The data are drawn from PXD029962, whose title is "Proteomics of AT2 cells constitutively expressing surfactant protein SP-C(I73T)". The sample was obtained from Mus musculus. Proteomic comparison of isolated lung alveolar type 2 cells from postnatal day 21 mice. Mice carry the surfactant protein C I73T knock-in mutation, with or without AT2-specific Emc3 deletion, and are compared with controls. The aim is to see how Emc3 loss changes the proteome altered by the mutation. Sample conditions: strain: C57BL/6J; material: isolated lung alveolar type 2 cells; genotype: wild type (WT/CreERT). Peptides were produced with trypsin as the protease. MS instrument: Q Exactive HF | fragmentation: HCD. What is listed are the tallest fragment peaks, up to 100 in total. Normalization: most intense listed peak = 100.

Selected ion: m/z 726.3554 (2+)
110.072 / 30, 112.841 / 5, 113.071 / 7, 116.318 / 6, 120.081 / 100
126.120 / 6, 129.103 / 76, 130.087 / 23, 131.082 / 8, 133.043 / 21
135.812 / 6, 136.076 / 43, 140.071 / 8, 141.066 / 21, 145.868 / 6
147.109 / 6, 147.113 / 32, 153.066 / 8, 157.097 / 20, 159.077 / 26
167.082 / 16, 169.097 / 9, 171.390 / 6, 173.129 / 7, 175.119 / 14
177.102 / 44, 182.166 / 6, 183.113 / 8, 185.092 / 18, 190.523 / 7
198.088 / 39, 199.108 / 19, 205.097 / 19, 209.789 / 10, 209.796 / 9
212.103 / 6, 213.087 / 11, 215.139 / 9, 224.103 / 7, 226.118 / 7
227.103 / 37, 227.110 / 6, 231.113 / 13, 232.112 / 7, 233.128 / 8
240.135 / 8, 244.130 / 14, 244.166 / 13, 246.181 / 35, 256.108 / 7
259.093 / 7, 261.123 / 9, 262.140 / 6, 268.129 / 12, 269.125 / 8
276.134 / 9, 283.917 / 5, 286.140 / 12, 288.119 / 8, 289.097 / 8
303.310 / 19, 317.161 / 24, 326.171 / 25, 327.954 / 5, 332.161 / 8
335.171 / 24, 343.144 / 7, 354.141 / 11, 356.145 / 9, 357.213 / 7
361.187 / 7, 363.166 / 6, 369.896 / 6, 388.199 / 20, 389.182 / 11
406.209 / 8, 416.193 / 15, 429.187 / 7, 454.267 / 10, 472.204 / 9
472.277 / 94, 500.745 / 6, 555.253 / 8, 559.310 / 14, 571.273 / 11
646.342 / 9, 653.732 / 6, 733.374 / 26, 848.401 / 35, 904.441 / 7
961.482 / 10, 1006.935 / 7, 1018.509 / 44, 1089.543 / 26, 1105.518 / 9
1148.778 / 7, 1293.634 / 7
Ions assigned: Imm-F at 120.08, y1-H2O+ at 129.10, y1-NH3+ at 130.09, a2+ at 131.08, b2-H2O+ at 141.07, y1+ at 147.11, b2+ at 159.08, b3-H2O+ at 198.09, y2+ at 246.18, int. GFA at 276.13, int. GID at 286.14, int. PEV at 326.17, a4+ at 335.17, y3-H2O+ at 357.21, b4+ at 363.17, b5-H2O+ at 416.19, y4-H2O+ at 454.27, y4+ at 472.28, y5+ at 559.31, y6+ at 646.34, y7+ at 733.37, y8+ at 848.40, y9+ at 961.48, y10+ at 1018.51, y11+ at 1089.54, y13+ at 1293.63
Likeliest peptide: GTGFAGIDSSSPEVK (confidence 99%)
Modified residues: none
Chemical formula: C62H98N16O24
Calculated mass: 1450.6940 Da
Matched intensity: 48%
Bonds covered: 11 of 14
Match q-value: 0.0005
Protein: Poly(rC)-binding protein 1 (Pcbp1, P60335)
Location: 254-268
Organism: Mus musculus
Precursor neutral mass: 1450.696 Da
Specificity: one end was not made by the enzyme